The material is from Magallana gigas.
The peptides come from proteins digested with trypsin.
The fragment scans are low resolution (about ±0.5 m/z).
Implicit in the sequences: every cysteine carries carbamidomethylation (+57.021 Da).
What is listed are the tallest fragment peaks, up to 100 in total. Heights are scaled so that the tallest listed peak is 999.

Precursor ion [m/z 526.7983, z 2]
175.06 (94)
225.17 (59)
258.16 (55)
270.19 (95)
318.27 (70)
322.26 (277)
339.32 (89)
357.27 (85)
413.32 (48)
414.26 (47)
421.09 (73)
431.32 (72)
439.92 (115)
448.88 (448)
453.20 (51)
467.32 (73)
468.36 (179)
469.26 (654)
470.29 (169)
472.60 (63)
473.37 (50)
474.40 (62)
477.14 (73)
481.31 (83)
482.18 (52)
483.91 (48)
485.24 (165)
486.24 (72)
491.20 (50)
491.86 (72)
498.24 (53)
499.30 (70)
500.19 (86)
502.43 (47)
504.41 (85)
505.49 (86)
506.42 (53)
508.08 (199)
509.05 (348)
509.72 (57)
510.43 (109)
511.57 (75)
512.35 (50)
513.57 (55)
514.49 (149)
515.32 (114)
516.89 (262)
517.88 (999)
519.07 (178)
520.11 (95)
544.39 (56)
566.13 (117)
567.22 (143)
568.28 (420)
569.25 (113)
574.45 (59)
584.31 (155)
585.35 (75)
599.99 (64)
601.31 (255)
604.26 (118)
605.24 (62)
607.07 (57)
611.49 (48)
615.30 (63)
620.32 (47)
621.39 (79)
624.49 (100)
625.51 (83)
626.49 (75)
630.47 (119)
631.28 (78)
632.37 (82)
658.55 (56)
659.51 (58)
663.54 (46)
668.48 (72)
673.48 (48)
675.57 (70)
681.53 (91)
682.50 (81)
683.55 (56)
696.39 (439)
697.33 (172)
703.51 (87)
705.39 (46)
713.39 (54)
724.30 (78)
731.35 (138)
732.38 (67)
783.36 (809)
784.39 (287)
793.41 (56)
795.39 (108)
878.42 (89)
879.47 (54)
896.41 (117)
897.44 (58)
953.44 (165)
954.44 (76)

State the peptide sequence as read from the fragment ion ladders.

The precursor m/z of 526.7983 at charge 2+ translates to a neutral mass of 1051.582 Da.

Beginning at water plus a proton (19.018), read the y ions from the C-terminus:
y1 175.06: +156.04 = R
y2 322.26: +147.20 = F
y3 469.26: +147.00 = F
y4 568.28: +99.02 = V
y5 696.39: +128.11 = K/Q
y6 783.36: +86.97 = S
y7 896.41: +113.05 = L/I
y8 953.44: +57.03 = G
Delta mass, final y ion to intact peptide (MH+): 99.15 = V

b ions: N-terminus first, starting mass one proton (1.007):
b? 270.19: +269.18 = a gap (could be L/I + R, in either order)
b? 357.27: +87.08 = S
b? 485.24: +127.97 = K/Q
b? 584.31: +99.07 = V
b? 731.35: +147.04 = F
b? 878.42: +147.07 = F
The gap from the last b ion to the whole peptide (MH+, less water) is 156.16, which corresponds to R

So the match is VGLSQVFFR, and its mass works out to 1051.581 Da. The masses do not tell L from I or K from Q, so that choice is not read from the ladders.

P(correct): 0.99
Peak identities: y1 175.06, b3 270.19, y2 322.26, b4 357.27, y7++ 448.88, b5-H2O 467.32, y3 469.26, y3 isotope 470.29, b5 485.24, b5 isotope 486.24, prec-H2O++ 517.88, b6-NH3 567.22, y4 568.28, y4 isotope 569.25, b6 584.31, b6 isotope 585.35, y5 696.39, y5 isotope 697.33, b7-H2O 713.39, b7 731.35, b7 isotope 732.38, y6 783.36, y6 isotope 784.39, b8 878.42, y7 896.41, y7 isotope 897.44, y8 953.44, y8 isotope 954.44